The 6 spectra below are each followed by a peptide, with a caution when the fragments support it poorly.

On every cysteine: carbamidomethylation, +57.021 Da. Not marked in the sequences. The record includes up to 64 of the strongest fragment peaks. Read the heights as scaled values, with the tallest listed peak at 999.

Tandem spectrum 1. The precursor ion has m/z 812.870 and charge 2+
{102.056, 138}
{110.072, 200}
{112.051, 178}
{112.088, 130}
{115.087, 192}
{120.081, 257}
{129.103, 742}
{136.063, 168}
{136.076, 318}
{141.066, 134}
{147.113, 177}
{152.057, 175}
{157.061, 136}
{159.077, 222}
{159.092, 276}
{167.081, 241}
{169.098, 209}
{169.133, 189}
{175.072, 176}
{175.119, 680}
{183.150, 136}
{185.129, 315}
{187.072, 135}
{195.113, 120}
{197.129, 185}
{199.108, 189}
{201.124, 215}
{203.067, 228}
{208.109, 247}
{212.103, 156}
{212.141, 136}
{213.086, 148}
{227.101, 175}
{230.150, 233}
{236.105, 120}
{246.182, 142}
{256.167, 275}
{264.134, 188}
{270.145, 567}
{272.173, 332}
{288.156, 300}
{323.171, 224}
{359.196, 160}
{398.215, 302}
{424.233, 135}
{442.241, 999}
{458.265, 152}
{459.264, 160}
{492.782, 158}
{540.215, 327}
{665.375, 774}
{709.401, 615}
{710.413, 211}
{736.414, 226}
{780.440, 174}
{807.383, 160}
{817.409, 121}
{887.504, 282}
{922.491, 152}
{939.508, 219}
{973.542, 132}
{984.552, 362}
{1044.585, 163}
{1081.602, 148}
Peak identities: y1 = 175.119 | y2 = 272.173 | y7 = 887.504 | y8 = 984.552 | y8^2+ = 492.782 | y9 = 1081.602 | b2 = 203.067 | a2 = 175.072 | E immonium = 102.056 | R-17 immonium = 112.088 | Y immonium = 136.076
Candidates, best first:
#1 SDSSS[Phospho]PPPIEYLPR, 50%
#2 SDSS[Phospho]SPPPIEYLPR, 20%
#3 SSIASDWAPAVPT[Phospho]SR, 10%
#4 SDS[Phospho]SSPPPIEYLPR, 5%
Precursor neutral mass: 1623.725 Da

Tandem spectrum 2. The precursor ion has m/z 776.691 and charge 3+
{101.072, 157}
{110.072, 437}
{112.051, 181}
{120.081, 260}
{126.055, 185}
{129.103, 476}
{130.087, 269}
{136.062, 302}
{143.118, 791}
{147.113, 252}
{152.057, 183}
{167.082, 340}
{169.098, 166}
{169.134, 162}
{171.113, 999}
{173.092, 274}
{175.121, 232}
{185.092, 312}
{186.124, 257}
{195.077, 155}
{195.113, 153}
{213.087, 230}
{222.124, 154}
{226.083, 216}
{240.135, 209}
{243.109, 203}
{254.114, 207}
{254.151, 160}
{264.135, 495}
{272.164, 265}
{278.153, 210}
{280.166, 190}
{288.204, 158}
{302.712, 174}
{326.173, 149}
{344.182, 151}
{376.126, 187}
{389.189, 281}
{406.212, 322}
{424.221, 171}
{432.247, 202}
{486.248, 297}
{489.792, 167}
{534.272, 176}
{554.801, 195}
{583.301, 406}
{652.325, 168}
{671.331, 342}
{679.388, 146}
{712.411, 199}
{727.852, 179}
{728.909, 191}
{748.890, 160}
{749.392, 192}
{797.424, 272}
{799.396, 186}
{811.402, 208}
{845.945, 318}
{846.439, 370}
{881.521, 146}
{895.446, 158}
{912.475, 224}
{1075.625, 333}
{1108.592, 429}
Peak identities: y1 = 147.113 | y2 = 278.153 | y3 = 406.212 | y4 = 534.272 | y5 = 671.331 | y6 = 799.396 | y7 = 912.475 | y9 = 1108.592 | y9^2+ = 554.801 | b2 = 171.113 | b3 = 272.164 | y1-18 = 129.103 | y1-17 = 130.087 | y3-17 = 389.189 | y7-17 = 895.446 | y13-98^2+ = 748.890 | y14-98^2+ = 797.424 | y15-98^2+ = 845.945 | b3-18 = 254.151 | a2 = 143.118 | Q immonium = 101.072 | H immonium = 110.072 | y13-98^2+ 13C = 749.392 | y15-98^2+ 13C = 846.439
Candidates, best first:
#1 VATTS[Phospho]PPPHAT[Phospho]PVLQHQQMK, 85%
#2 VATT[Phospho]SPPPHAT[Phospho]PVLQHQQMK, 10%
#3 VAT[Phospho]TSPPPHAT[Phospho]PVLQHQQMK, 5%
Backbone bonds with an ion: 10 of 19
Precursor neutral mass: 2327.051 Da
Order not fixed by the main ion series: V1-A2, T4-T11, P12-V13

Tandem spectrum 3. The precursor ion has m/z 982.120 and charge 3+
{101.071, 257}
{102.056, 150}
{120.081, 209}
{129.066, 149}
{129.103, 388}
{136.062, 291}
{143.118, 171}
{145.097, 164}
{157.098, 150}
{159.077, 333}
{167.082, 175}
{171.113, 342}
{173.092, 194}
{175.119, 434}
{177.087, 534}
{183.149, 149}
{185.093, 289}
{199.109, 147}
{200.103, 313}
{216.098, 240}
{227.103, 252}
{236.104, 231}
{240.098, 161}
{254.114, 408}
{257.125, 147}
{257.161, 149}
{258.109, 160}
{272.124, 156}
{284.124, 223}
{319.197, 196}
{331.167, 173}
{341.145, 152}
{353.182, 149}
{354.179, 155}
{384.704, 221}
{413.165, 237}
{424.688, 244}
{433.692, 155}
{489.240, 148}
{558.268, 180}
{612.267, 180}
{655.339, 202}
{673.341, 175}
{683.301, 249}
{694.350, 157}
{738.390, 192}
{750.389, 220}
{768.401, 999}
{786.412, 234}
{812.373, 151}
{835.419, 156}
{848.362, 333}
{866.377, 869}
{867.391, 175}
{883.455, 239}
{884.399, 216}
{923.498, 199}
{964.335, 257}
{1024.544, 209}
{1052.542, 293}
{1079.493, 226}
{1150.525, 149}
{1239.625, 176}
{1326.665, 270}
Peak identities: y1 = 175.119 | b8 = 923.498 | b9 = 1024.544 | b11 = 1239.625 | b12 = 1326.665 | y3-98 = 331.167 | y5-98 = 489.240 | y8-98 = 866.377 | y8-98^2+ = 433.692 | y11-98 = 1079.493 | y12-98 = 1150.525 | internal SPS-18 = 254.114 | internal SPS = 272.124 | Q immonium = 101.071 | E immonium = 102.056
Candidates, best first:
#1 KPLAQQQETSQSPSSVAGGVPLS[Phospho]GTSS[Phospho]R, 35%
#2 KPLAQQQETSQSPSSVAGGVPLS[Phospho]GTS[Phospho]SR, 30%
#3 KPLAQQQETSQSPSSVAGGVPLS[Phospho]GT[Phospho]SSR, 20%
Precursor neutral mass: 2943.338 Da

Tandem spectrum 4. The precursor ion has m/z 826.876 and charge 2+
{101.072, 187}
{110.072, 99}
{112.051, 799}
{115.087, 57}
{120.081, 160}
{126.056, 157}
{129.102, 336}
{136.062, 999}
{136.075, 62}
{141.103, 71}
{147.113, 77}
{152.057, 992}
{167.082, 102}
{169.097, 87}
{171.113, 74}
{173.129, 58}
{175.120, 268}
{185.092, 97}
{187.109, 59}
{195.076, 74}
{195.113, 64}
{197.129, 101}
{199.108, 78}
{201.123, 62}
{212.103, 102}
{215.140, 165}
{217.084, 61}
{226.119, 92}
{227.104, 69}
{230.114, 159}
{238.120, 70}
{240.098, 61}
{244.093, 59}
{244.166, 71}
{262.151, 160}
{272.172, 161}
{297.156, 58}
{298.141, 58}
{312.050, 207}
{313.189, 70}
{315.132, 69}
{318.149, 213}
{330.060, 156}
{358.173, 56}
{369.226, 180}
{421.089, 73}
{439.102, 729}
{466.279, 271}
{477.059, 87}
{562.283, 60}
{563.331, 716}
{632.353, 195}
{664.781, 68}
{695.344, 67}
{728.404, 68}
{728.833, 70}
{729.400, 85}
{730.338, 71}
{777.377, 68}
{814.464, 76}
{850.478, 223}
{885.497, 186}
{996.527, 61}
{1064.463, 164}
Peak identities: y1 = 175.120 | y2 = 272.172 | y3 = 369.226 | y4 = 466.279 | y5 = 563.331 | y6 = 730.338 | b2 = 215.140 | y6-98 = 632.353 | b2-18 = 197.129 | Q immonium = 101.072
Candidates, best first:
#1 ITTQQAS[Phospho]IS[Phospho]PPPPR, 70%
#2 ITT[Phospho]QQASIS[Phospho]PPPPR, 25%
Precursor neutral mass: 1651.737 Da

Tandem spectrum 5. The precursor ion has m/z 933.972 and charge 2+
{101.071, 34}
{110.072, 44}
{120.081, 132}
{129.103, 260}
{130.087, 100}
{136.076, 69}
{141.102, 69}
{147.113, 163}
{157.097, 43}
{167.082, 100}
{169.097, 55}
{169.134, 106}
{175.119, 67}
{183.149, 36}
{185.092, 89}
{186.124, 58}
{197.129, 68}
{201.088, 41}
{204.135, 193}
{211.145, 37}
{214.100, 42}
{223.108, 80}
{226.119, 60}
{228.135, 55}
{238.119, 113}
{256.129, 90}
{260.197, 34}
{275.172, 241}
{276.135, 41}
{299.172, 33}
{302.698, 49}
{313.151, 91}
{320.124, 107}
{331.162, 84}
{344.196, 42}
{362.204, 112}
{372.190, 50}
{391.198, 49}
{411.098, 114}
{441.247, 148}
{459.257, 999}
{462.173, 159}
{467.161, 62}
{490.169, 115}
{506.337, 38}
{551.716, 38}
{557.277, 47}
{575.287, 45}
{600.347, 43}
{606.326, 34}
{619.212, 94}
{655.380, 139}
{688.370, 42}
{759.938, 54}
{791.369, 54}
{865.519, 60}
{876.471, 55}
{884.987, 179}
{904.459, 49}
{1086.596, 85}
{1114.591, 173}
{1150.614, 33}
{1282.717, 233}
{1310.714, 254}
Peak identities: y1 = 147.113 | y2 = 204.135 | y3 = 275.172 | y4 = 362.204 | y5 = 459.257 | y7 = 655.380 | y9 = 865.519 | y1-18 = 129.103 | y1-17 = 130.087 | y2-18 = 186.124 | y4-18 = 344.196 | y5-18 = 441.247 | y15-98^2+ = 759.938 | b3-98 = 320.124 | b7-98 = 791.369 | b8-98 = 904.459 | b10-98 = 1114.591 | b11-98^2+ = 606.326 | b12-98 = 1310.714 | a2 = 223.108 | prec-98^2+ = 884.987 | internal PS-28 = 157.097 | internal PS-18 = 167.082 | internal PV-28 = 169.134 | internal LP-28 = 183.149 | internal PS = 185.092 | internal PV = 197.129 | internal LP = 211.145 | internal PSA-18 = 238.119 | internal PSA = 256.129 | internal PSAG = 313.151 | Y immonium = 136.076
Candidates, best first:
#1 SYS[Phospho]VTDRLPLPVPSAGK, 70%
#2 SYSVT[Phospho]DRLPLPVPSAGK, 25%
#3 S[Phospho]YSVTDRLPLPVPSAGK, 5%
Precursor neutral mass: 1865.929 Da

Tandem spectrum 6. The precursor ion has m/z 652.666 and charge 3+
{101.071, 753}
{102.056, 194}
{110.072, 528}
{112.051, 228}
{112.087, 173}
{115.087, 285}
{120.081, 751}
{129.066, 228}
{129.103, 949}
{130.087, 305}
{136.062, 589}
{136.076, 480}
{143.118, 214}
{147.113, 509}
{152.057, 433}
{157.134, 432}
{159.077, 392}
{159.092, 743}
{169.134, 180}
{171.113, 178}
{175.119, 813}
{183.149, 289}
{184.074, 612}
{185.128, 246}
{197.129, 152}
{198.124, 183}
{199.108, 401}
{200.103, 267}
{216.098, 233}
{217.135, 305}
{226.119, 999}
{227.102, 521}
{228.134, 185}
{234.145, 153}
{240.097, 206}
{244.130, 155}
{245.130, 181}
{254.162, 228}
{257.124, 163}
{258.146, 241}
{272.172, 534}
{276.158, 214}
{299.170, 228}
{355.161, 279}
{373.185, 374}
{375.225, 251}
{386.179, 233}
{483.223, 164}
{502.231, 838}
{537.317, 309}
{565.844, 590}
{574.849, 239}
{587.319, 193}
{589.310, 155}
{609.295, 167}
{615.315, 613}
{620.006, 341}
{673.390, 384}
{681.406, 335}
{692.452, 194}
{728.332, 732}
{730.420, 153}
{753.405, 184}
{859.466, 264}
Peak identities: y1 = 147.113 | y2 = 276.158 | y3 = 375.225 | y6 = 673.390 | y7 = 859.466 | b2 = 226.119 | b3 = 373.185 | b4 = 502.231 | b5 = 615.315 | y1-18 = 129.103 | y1-17 = 130.087 | y2-18 = 258.146 | a2 = 198.124 | a5 = 587.319 | internal AQV = 299.170 | internal PEQ = 355.161 | internal PEQQ = 483.223 | Q immonium = 101.071 | E immonium = 102.056 | F immonium = 120.081 | W immonium = 159.092
Candidates, best first:
#1 PQFEIPEQQWAQVVEK, 99%
Backbone bonds with an ion: 9 of 15
Precursor neutral mass: 1954.976 Da
Order not fixed by the main ion series: P1-Q2, P6-Q9, A11-V13

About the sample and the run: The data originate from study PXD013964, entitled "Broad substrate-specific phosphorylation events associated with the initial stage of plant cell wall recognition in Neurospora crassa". Taxon: Neurospora crassa. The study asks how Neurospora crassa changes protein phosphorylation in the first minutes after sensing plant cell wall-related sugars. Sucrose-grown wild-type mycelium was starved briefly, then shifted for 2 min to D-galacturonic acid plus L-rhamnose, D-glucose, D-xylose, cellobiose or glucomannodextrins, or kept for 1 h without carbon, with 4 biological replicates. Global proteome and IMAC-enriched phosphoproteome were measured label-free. The protease used was trypsin. Instrument | Q Exactive.